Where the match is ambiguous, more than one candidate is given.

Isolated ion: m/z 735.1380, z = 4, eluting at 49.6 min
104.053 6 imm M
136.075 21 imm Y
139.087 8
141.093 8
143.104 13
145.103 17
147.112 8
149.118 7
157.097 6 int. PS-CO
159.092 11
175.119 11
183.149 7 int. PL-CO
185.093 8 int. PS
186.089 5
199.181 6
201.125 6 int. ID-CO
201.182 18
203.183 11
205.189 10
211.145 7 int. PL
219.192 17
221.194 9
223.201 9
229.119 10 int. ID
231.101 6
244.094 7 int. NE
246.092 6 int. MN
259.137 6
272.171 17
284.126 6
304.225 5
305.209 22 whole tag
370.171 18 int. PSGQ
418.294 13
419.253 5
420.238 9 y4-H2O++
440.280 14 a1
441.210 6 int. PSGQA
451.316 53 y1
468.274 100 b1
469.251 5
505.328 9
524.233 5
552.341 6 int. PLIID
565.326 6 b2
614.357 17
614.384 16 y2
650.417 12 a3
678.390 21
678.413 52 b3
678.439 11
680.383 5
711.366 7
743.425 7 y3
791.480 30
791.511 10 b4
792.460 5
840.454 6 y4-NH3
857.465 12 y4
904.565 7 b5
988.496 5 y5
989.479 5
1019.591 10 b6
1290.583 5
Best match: [iTRAQ8plex]-YPLIIDPSGQATEFIMNEYK[iTRAQ8plex] 0.99
Mods: an iTRAQ 8-plex tag on the N-terminus and an iTRAQ 8-plex tag on K20; Elemental formula: C121[13C]14H209N29[15N]2O39S; Explained intensity: 56%; From protein: AAA+ ATPase domain-containing protein (DYNC1H1, A0ABI7XU61); Observed mass: 2936.523 Da; Residues whose order the peaks leave open: P7-I15

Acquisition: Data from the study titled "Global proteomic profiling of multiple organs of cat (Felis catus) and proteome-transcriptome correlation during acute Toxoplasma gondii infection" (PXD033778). Organism of origin: Felis catus. Recorded for this sample: time: 7 days post-infection. The proteins were cleaved with trypsin. Measured on TripleTOF 5600.